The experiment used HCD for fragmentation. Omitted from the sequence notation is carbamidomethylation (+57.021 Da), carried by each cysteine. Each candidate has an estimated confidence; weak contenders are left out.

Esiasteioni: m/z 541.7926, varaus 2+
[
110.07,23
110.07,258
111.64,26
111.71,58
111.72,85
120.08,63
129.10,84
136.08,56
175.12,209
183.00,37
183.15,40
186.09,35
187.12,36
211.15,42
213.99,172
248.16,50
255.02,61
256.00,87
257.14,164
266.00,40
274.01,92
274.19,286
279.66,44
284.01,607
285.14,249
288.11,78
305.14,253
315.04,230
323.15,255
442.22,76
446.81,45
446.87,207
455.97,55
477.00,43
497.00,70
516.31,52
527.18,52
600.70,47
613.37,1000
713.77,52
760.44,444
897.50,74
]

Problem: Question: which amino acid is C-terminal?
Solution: R (arginine).

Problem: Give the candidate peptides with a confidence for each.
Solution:
1. GQHFPIEVR (confident, 99%)

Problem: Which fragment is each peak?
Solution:
m/z 175.12: y1 +R
m/z 274.19: y2 +V
m/z 516.31: y4 +IE
m/z 613.37: y5 +P
m/z 760.44: y6 +F
m/z 897.50: y7 +H
m/z 186.09: b2 +GQ
m/z 323.15: b3 +H
m/z 305.14: b3-H2O
m/z 183.15: int(PI-CO)
m/z 211.15: int(PI)
m/z 257.14: int(HF-CO)
m/z 285.14: int(HF)
m/z 110.07: imm H
m/z 120.08: imm F